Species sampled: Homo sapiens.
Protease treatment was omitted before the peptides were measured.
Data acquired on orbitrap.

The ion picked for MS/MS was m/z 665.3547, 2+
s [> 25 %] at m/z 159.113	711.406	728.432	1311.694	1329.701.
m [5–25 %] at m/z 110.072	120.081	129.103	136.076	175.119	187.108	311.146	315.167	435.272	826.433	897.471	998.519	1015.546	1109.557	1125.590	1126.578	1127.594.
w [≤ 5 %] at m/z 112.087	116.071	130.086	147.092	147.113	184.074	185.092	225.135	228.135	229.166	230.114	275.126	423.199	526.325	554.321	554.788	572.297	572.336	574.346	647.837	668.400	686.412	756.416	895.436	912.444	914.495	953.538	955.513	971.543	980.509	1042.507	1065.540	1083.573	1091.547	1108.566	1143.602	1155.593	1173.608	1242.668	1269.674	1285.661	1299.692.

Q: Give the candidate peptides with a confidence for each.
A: SVQTADHRFLR (0.99)

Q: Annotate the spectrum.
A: y5 = 728.432 | precursor = 1329.701 | a2 = 159.113 | y5-NH3 = 711.406 | y1 = 175.119 | y8-NH3 = 998.519 | immonium H = 110.072 | a10 = 1127.594 | b2 = 187.108 | y7-NH3 = 897.471 | y6-NH3 = 826.433 | y9-NH3 = 1126.578 | y3 = 435.272 | b3 = 315.167 | y8 = 1015.546 | y9-H2O = 1125.590 | immonium F = 120.081 | y4-NH3 = 574.346 | b10 = 1155.593 | b8 = 895.436 | immonium R-NH3 = 112.087 | b9 = 1042.507 | y10 = 1242.668 | y9 = 1143.602 | internal-HRFL = 554.321 | internal-VQ = 228.135 | internal-QT = 230.114 | y7 = 914.495

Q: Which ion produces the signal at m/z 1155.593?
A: m/z: 1155.593 | Ion: b10 | Description: the first 10 residues (SVQTADHRFL), charge 1+